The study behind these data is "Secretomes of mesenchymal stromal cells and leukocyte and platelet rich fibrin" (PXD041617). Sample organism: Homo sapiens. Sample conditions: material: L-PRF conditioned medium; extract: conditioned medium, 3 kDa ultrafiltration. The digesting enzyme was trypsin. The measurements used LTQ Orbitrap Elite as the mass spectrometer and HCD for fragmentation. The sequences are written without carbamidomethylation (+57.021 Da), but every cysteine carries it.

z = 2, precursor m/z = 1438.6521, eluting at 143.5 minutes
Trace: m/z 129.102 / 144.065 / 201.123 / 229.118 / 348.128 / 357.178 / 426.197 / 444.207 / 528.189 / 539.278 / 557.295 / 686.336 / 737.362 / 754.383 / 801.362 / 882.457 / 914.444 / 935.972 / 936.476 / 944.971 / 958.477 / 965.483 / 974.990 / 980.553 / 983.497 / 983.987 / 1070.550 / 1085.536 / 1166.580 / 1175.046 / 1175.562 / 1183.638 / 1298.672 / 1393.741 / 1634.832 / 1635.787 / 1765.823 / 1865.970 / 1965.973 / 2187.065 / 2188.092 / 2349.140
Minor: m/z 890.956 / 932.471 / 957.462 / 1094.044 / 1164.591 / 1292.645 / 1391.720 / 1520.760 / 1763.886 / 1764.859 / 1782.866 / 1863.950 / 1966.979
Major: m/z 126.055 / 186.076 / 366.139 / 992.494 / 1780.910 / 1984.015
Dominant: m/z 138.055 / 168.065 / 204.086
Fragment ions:
754.383  y6
980.553  y8 +IL
229.118  b2 +DL
357.178  b3 +Q
444.207  b4 +S
557.295  b5 +L
686.336  b6 +E
801.362  b7 +D
914.444  b8 +I
1164.591  b10 +LH
1292.645  b11 +Q
1391.720  b12 +V
1520.760  b13 +E
129.102  y1-H2O
737.362  y6-NH3
426.197  b4-H2O
539.278  b5-H2O
201.123  a2
138.055  oxonium HexNAc fragment
144.065  oxonium HexNAc fragment
168.065  oxonium HexNAc-2H2O
186.076  oxonium HexNAc-H2O
204.086  oxonium HexNAc
366.139  oxonium HexHexNAc
528.189  oxonium Hex2HexNAc
890.956  Y0^2
992.494  Y1^2
1094.044  Y2^2
1780.910  Y0
2187.065  Y2
2349.140  Y3
Best hit: DLQSLEDILHQVEN[+1095.3966]K
P(correct): 0.90
Other candidates: none
Chemical formula: C118H194N24O58
Calculated monoisotopic mass: 2875.2969 Da
Mass error: -2.5 ppm
Share of listed intensity explained: 75%
Backbone bonds with an ion: 12 of 14
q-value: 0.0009
Precursor neutral mass: 2875.290 Da